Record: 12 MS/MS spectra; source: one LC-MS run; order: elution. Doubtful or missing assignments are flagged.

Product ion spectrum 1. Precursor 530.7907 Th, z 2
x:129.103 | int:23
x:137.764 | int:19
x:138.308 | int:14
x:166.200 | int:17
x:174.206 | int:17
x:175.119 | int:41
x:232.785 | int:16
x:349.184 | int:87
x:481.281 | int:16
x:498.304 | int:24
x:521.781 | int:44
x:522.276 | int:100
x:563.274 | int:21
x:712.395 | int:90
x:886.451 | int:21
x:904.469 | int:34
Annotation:
- y1 +R, 175.119
- y3 +SS, 349.184
- y5 +VD, 563.274
- y8 +LVE, 904.469
- b4, 498.304
- b6 +VD, 712.395
- b8 +SS, 886.451
- b4-NH3, 481.281
- prec-H2O^2+, 521.781
- prec-NH3^2+, 522.276
Interpretation: RLVEVDSSR
Posterior probability: 98%
Bonds covered: 4 of 8 | Source protein: Lamin-B2 (Lmnb2, P21619) | Protein's organism: Mus musculus | Neutral mass: 1059.567 Da

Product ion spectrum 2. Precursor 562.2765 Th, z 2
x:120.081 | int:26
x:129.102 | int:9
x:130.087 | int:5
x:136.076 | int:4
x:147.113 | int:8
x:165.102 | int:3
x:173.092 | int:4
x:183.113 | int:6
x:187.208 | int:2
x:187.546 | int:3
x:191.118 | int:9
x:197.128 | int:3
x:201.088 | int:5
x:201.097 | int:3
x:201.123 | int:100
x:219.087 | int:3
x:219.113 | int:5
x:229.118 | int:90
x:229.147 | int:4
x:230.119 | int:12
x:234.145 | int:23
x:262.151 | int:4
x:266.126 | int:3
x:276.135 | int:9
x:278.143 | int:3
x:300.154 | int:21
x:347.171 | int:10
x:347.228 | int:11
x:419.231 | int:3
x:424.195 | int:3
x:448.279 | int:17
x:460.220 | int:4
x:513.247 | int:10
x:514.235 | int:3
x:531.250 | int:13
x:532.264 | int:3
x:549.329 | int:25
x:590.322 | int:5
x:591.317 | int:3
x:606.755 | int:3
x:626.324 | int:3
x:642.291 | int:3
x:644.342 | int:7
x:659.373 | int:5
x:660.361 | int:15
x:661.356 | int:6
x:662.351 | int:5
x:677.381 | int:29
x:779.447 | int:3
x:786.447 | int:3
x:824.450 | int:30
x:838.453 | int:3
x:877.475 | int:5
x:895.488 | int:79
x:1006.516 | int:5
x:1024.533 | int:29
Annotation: none made
Interpretation: none found
Neutral mass: 1122.538 Da
Some peaks fit a peptide that may have been co-isolated: VEAFQTTISK (2+, m/z 562.30): y1 147.113, b2 229.118, y2 234.145, b3 300.154, y3 347.228, y4 448.279, y6 677.381, y7 824.450, y8 895.488, y9 1024.533

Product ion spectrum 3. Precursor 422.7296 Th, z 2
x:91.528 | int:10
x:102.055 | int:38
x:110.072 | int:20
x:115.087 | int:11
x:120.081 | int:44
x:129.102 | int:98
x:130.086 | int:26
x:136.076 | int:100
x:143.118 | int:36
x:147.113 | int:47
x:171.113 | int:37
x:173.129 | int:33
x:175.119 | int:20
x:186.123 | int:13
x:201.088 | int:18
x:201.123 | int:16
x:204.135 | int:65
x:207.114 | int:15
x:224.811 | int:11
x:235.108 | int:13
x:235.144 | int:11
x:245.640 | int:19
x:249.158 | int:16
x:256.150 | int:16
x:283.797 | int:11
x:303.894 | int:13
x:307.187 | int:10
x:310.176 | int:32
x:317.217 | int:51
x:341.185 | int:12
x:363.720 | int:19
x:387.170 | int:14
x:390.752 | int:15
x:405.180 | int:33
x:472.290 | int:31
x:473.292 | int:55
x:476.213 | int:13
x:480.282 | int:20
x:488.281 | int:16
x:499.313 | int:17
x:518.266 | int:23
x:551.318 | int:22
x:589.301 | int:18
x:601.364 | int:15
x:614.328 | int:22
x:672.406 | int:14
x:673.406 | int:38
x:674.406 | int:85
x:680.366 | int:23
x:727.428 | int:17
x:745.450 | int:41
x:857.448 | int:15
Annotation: none made
Interpretation: no peptide assigned
Neutral mass: 843.445 Da
Some peaks fit a peptide that may have been co-isolated: M(ox)KEIAEAYLGK (3+, m/z 423.56): y1 147.113, y2 204.135, y3 317.217, b3 405.180, y4 480.282, b4 518.266, y5 551.318, b5 589.301, y6 680.366

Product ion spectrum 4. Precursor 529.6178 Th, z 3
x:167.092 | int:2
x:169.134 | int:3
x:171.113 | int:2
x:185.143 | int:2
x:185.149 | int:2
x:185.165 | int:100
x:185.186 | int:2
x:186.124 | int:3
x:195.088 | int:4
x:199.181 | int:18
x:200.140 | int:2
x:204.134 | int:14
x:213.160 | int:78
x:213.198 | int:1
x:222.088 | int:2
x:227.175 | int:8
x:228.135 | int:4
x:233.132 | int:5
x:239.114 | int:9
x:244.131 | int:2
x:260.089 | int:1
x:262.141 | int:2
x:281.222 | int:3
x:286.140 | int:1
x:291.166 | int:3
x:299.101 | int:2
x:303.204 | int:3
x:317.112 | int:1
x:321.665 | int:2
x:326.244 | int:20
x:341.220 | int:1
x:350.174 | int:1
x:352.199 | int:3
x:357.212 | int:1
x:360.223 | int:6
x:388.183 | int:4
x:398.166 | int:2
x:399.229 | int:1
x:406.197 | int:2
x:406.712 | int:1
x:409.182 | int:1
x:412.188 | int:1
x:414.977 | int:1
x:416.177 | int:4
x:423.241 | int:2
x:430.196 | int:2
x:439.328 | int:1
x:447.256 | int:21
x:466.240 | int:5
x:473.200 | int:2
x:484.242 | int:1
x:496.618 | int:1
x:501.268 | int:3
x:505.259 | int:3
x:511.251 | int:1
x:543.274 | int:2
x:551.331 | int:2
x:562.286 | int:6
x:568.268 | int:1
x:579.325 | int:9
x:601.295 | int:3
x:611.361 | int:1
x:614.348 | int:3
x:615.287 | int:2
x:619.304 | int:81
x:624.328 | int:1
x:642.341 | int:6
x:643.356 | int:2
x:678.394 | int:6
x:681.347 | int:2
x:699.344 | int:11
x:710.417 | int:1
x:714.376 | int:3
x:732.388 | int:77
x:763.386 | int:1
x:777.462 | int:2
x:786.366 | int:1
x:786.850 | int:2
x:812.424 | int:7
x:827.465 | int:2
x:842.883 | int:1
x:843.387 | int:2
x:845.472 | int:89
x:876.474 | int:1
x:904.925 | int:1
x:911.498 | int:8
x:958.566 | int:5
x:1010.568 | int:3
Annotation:
- y6, 732.388
- b2 +NL, 228.135
- b3 +L, 341.220
- y3-NH3, 357.212
- y6-H2O, 714.376
- a2, 200.140
Interpretation: NLLAQESVETQNLK
Posterior probability: 60%
Neutral mass: 1585.832 Da

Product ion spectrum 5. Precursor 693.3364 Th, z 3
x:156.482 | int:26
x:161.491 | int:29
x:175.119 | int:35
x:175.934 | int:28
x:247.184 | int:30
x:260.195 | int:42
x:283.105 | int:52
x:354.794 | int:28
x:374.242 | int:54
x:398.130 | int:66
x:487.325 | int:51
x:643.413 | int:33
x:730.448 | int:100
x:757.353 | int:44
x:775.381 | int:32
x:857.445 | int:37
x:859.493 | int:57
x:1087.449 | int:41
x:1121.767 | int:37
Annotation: none made
Interpretation: no reliable match
Neutral mass: 2076.987 Da

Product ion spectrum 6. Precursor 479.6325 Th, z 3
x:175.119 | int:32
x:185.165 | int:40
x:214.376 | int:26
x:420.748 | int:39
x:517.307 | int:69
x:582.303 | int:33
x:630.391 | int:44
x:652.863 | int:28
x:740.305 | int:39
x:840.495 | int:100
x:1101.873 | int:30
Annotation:
- y1 +R, 175.119
- y7, 840.495
- y7^2+, 420.748
- a2, 185.165
Interpretation: VLASLLPEKLPTR
Posterior probability: 60%
Neutral mass: 1435.876 Da

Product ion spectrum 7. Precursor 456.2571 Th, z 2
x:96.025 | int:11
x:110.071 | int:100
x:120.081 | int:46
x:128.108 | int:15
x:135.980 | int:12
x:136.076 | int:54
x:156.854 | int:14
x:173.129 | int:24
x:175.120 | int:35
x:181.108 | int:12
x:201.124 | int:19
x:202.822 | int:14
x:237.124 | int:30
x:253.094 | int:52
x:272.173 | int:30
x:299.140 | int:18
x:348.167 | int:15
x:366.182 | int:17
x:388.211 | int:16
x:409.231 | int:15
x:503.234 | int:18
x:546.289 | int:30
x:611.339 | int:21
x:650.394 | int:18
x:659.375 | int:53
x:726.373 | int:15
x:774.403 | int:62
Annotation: none made
Interpretation: not identified
Neutral mass: 910.500 Da

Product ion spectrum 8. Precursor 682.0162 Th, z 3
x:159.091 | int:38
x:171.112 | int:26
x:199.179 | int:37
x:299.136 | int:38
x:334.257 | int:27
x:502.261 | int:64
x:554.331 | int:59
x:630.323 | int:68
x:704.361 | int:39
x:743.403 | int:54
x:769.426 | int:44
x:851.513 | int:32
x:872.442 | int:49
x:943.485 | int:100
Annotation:
- y4, 502.261
- y5 +Q, 630.323
- y6 +L, 743.403
- y7 +E, 872.442
- y8 +A, 943.485
- b6, 704.361
- a2, 199.179
- int. VA, 171.112
- int. PNS, 299.136
Interpretation: LLDFSQPNSVAELQETPR
Posterior probability: 90%
Bonds covered: 6 of 17 | Neutral mass: 2043.027 Da

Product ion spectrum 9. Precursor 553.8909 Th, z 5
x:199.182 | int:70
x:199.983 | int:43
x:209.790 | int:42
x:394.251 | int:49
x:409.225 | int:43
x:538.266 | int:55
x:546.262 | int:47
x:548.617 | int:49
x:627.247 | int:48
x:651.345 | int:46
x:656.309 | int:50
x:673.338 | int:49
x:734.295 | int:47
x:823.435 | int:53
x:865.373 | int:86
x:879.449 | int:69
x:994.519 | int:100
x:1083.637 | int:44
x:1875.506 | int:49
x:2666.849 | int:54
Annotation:
- y3 +YAR, 409.225
- y4 +E, 538.266
- y5 +I, 651.345
- y7 +EV, 879.449
- b12^2+, 673.338
Interpretation: KGSFNPVTHIYTAQDVKEVIEYAR
Posterior probability: 60%
Neutral mass: 2764.418 Da

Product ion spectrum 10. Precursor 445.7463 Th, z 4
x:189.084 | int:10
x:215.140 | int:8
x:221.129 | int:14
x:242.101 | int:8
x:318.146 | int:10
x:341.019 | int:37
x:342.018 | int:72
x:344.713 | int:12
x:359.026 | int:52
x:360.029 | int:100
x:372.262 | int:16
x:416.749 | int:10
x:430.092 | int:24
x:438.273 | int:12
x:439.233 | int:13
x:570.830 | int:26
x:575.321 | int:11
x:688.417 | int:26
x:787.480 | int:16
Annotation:
- y3 +YKK, 438.273
- y4 +H, 575.321
- y5 +L, 688.417
- y5^2+, 344.713
- y6 +V, 787.480
- b2 +ST, 189.084
- y9-NH3^2+, 570.830
- b3-H2O, 318.146
Interpretation: STFSSLQELVLHYKK
Posterior probability: 90%
Bonds covered: 5 of 14 | Source protein: Tyrosine-protein kinase HCK (Hck, P08103) | Protein's organism: Mus musculus | Neutral mass: 1778.956 Da

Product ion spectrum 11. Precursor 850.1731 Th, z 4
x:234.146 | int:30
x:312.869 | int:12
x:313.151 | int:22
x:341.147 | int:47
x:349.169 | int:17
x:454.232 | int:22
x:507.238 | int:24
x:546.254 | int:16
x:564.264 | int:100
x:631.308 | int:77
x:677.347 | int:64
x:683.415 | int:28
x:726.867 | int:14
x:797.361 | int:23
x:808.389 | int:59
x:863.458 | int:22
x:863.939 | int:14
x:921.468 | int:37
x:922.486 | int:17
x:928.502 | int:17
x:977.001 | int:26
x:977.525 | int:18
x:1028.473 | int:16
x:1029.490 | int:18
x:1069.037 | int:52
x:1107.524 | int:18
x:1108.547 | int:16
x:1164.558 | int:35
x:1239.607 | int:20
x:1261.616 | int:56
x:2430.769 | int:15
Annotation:
- y2 +SK, 234.146
- y3 +D, 349.169
- y5 +GT, 507.238
- y6 +G, 564.264
- y7 +L, 677.347
- y8 +M, 808.389
- y9 +L, 921.468
- y11 +GE, 1107.524
- y12 +G, 1164.558
- y13 +P, 1261.616
- y13^2+, 631.308
- y20^2+, 1029.490
- b6, 683.415
- b14^2+, 863.458
- b18^2+, 1069.037
- y6-H2O, 546.254
- b19-H2O^2+, 1108.547
- int. PGGE, 341.147
- int. PGGEL, 454.232
Interpretation: LVDKNIFSFYLNRDPEGQPGGELMLGGTDSK
Posterior probability: 90%
Bonds covered: 13 of 30 | Neutral mass: 3396.663 Da

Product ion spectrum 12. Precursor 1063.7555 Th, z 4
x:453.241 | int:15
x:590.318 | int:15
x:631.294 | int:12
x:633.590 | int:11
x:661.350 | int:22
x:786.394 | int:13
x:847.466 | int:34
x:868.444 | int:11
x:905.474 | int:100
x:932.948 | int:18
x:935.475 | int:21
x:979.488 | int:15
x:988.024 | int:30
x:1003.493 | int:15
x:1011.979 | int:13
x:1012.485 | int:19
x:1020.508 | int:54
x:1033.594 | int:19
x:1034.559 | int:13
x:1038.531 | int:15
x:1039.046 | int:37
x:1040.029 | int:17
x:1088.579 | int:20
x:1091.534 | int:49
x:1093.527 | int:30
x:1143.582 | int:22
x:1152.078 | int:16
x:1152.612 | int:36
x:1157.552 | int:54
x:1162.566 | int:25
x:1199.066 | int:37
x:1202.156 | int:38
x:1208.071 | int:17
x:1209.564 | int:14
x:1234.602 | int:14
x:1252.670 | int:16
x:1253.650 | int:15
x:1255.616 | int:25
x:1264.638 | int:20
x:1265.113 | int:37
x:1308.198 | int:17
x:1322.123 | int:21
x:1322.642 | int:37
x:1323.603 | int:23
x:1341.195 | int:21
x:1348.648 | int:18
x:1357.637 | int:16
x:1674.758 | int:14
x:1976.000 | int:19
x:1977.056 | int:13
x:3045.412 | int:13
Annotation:
- y5, 590.318
- y6 +A, 661.350
- y8 +PF, 905.474
- y8^2+, 453.241
- y9 +D, 1020.508
- y10 +A, 1091.534
- y11 +A, 1162.566
- y13 +DA, 1348.648
- b17^2+, 932.948
- b19^2+ +SA, 1011.979
- b20^2+ +Y, 1093.527
- b21^2+ +Q, 1157.552
- b22^2+ +T, 1208.071
- b23^2+ +I, 1264.638
- b24^2+ +D, 1322.123
- b19-NH3^2+, 1003.493
- b22-H2O^2+, 1199.066
- b23-H2O^2+, 1255.616
- b19^2+ M+1, 1012.485
Interpretation: GGELPLRPDFFGPSQEHSAYQTIDSSSDAAADPFASLENK
Posterior probability: 90%
Bonds covered: 14 of 39 | Source protein: Type-1 angiotensin II receptor-associated protein (Agtrap, Q9WVK0) | Protein's organism: Mus musculus | Neutral mass: 4250.993 Da

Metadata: Sample origin: Mus musculus. Cleaved with trypsin. Instrument: Orbitrap Exploris 480, HCD.